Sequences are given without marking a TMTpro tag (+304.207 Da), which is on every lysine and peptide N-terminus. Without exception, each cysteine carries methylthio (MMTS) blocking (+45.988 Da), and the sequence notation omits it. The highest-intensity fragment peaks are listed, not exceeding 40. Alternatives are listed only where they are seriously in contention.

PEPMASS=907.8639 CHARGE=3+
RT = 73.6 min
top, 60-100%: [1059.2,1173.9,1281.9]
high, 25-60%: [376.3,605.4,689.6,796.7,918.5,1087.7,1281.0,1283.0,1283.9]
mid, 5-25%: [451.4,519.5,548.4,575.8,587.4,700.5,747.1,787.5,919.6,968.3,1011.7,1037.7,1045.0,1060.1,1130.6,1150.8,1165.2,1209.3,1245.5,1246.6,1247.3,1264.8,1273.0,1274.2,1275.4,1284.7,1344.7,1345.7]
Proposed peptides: {"APNISMPDVDLNLKGPK": "99%"}
Formula: C103[13C]21H208N24[15N]6O34S; Matched intensity: 65%; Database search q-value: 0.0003; Precursor neutral mass: 2720.570 Da; Stretches of unproven order: P2-I4, P7-D8
Assignments: {"451.4": "y1", "548.4": "y2", "605.4": "y3", "1037.7": "y4", "519.5": "y4^2+", "1150.8": "y5", "1264.8": "y6", "689.6": "y7^2+", "747.1": "y8^2+", "796.7": "y9^2+", "968.3": "y12^2+", "1011.7": "y13^2+", "1173.9": "y16^2+", "376.3": "b1", "700.5": "b4", "918.5": "b6", "1130.6": "b8", "1344.7": "b10", "1059.2": "b14^2+", "1087.7": "b15^2+", "787.5": "b5 or y9-H2O^2+", "919.6": "b6 isotope", "1345.7": "b10 isotope"}

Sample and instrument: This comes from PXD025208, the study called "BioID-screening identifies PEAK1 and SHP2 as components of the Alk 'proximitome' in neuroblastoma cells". Species of origin: Homo sapiens. Sample conditions: strain: neuroblastoma cell line expressing inducible ALK-BirA*; material: cells; extract: streptavidin pull-down of biotinylated proteins. enzyme=trypsin. The instrument was Orbitrap Fusion Lumos, and the fragmentation method was CID. Expect fragment mass errors of up to 0.5 m/z.